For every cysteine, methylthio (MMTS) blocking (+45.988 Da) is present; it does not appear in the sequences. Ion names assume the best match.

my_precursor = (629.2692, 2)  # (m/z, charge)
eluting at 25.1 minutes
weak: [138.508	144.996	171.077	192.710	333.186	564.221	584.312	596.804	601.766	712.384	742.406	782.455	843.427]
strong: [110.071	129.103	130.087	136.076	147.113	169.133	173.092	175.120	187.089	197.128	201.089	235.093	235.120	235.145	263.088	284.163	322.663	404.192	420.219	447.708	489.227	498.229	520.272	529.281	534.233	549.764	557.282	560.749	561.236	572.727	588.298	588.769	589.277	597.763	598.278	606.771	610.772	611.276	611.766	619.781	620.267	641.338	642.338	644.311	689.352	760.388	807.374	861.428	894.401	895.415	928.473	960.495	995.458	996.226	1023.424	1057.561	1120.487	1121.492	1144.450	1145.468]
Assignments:
175.120 y1
333.186 y3
420.219 y4
557.282 y5
644.311 y6
322.663 y6 2+
807.374 y7
404.192 y7 2+
894.401 y8
447.708 y8 2+
995.458 y9
498.229 y9 2+
1144.450 y10
572.727 y10 2+
263.088 b2
489.227 y9-H2O 2+
564.221 y10-NH3 2+
235.093 a2
620.267 parent-H2O 2+
110.071 immonium H
136.076 immonium Y
Candidate sequences: {"LCTSYSHSSAR": "near certain"}
PTMs: only the fixed ones | Precursor mass error: -3.1 ppm | Intensity explained: 52% | Bond coverage: 9 of 10 | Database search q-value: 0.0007 | Protein: Golgi SNAP receptor complex member 1 (Gosr1, Q62931) | Protein positions: 33-43 | Organism: Rattus norvegicus | Residues whose order the peaks leave open: S9-A10

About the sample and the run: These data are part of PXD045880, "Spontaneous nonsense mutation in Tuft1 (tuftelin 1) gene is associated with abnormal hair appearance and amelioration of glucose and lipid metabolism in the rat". Source organism: Rattus norvegicus. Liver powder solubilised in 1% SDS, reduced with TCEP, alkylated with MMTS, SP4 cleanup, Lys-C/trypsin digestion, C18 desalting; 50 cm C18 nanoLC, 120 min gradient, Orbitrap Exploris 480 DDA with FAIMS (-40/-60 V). Conditions of this sample: strain: BXH6 recombinant inbred; material: liver; genotype: Tuft1 nonsense mutant. Proteolytic enzyme: trypsin. Instrument and fragmentation method: Orbitrap Exploris 480, HCD.